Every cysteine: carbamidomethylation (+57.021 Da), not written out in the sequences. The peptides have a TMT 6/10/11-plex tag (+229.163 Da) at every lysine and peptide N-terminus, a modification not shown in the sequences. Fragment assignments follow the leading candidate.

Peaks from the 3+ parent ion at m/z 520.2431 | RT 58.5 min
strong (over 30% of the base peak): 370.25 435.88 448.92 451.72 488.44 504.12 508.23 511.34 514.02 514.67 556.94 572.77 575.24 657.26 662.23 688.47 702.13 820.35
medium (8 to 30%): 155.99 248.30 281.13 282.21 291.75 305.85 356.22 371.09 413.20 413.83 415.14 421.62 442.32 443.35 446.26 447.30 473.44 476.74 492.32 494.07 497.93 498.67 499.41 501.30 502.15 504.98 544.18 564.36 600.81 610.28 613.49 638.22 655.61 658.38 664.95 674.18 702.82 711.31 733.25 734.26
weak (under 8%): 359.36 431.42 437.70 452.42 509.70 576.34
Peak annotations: [(155.99, "y1+ +H"), (415.14, "y4+ +MAG"), (544.18, "y5+ +E"), (657.26, "y6+ +L"), (820.35, "y7+ +Y"), (600.81, "y10++ +NHE"), (359.36, "b1+ +E"), (610.28, "b3+ +NH"), (305.85, "b3++"), (370.25, "b4++ +E"), (451.72, "b5++ +Y"), (508.23, "b6++ +L"), (572.77, "b7++ +E"), (638.22, "b8++ +M"), (674.18, "b9++ +A"), (702.13, "b10++ +G"), (499.41, "b6-H2O++"), (664.95, "b9-H2O++"), (658.38, "y6+ isotope")]
Best hit: ENHEYLEMAGH (0.99)
Modifications: only the fixed ones; Precursor mass error: -0.6 ppm; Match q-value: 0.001; Source protein: Aspartate aminotransferase (PAPYR_930, A0ABQ8UXL7); Residues: 77-87; Taxon: Paratrimastix pyriformis; Neutral mass: 1557.707 Da; Residues the ladder does not order: N2-H3

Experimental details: The sample material stems from Paratrimastix pyriformis. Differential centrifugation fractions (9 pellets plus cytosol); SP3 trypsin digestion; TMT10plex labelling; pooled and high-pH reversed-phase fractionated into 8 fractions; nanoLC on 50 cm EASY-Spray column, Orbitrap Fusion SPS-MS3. Recorded for this sample: material: cells; tmt channels: differential centrifugation subcellular fractions (LOPIT). Digestion enzyme: trypsin. Peptides were fragmented with CID and the spectra were recorded on Orbitrap Fusion. Fragment masses are of low resolution, good to about 0.5 m/z.